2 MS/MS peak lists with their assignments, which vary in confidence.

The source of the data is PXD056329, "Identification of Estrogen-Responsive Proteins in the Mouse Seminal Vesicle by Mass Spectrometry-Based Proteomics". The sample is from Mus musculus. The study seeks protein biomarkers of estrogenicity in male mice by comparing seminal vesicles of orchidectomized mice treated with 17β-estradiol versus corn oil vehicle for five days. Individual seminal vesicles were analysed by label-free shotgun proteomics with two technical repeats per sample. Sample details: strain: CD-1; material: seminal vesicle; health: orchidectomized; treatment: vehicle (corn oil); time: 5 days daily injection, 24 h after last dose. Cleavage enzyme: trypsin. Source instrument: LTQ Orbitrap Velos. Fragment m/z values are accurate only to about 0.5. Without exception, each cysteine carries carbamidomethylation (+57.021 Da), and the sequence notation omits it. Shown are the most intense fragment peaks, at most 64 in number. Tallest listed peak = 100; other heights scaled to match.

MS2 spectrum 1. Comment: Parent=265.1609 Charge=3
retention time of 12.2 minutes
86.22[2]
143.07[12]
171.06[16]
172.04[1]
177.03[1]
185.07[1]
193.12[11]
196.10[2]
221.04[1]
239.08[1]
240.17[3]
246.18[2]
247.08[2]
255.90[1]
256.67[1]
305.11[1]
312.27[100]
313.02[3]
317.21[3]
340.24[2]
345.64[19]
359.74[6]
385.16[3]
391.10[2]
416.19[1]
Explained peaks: 385.16 is y3 | 193.12 is y3^2 | 312.27 is y5^2 | 171.06 is b2 | 359.74 is y6-18^2 | 143.07 is a2 | 86.22 is imm. L/I
Match: GLTHPIR
Estimated confidence: 0.60
Close rivals: another sequence or form, probability 0.40

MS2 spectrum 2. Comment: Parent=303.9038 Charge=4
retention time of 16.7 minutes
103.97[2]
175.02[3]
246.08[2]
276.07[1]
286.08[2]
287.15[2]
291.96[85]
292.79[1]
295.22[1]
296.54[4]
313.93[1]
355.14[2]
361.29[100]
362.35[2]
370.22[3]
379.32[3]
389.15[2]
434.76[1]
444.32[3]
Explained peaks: 175.02 is y1 | 361.29 is y3 | 370.22 is b7^2 | 362.35 is y3+i
Match: SGAQFFTLEGR
Estimated confidence: 0.45
Close rivals: another sequence or form, probability 0.55